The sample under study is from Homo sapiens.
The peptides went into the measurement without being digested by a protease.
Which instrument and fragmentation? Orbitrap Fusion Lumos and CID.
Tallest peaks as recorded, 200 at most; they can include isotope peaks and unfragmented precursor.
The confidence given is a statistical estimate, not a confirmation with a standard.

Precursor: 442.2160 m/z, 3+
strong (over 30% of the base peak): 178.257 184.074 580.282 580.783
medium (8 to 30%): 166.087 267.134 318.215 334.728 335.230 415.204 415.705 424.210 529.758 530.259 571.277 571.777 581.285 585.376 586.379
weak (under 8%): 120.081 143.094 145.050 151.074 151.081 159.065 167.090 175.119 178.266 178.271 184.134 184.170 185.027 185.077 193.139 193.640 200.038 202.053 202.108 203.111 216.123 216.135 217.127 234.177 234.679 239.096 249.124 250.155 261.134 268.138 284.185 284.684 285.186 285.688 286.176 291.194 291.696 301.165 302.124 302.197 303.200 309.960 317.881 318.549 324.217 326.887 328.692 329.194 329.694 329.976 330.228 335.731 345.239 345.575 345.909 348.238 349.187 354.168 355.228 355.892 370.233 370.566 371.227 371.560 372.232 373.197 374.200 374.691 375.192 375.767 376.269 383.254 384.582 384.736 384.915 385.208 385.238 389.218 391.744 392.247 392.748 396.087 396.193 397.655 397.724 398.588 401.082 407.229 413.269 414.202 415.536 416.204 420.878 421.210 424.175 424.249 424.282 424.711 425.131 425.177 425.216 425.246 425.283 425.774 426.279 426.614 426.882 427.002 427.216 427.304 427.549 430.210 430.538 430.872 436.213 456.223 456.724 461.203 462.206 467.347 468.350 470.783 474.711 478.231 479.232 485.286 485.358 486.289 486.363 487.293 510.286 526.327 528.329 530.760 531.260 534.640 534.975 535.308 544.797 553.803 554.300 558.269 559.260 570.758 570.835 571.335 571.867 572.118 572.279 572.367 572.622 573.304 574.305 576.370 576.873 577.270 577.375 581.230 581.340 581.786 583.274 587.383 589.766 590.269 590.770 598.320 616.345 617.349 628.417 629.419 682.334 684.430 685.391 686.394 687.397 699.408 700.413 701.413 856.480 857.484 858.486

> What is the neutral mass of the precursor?
In daltons, 1323.626, from (m/z − 1.00728) × 3.

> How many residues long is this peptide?
10 residues.

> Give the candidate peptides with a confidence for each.
1) KSFDNRYFTF [confident]

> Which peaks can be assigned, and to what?
b9++: 580.282
b9++ 13C: 580.783
b8++: 529.758
NRYF internal: 581.285
b9-H2O++: 571.277
b8++ 13C: 530.259
y6-H2O++: 415.204
y1: 166.087
b9-H2O++ 13C: 571.777
y2: 267.134
y6++: 424.210
y6-H2O++ 13C: 415.705
b4: 478.231
b8++ 13C2: 530.760
b7++: 456.223
b9-H2O++ 13C2: 572.279
b6++: 374.691
y9-H2O++: 589.766
y9-H2O++ 13C: 590.269
b4-NH3: 461.203
b7++ 13C: 456.724
b4 13C: 479.232
y4: 577.270
y6-H2O++ 13C2: 416.204
b6++ 13C: 375.192
y1 13C: 167.090
y3: 414.202
p-H2O+++: 436.213
immonium F: 120.081
y2 13C: 268.138
b8++ 13C3: 531.260
y2-H2O: 249.124
b4-NH3 13C: 462.206
y3-H2O: 396.193
y6++ 13C: 424.711
y9-H2O++ 13C2: 590.770
b2: 216.135
y4-H2O: 559.260

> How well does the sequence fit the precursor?
With a calculated m/z of 442.2155, the error comes to +1.0 ppm.

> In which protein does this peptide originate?
von Willebrand factor (VWF, P04275), residues 397 to 406.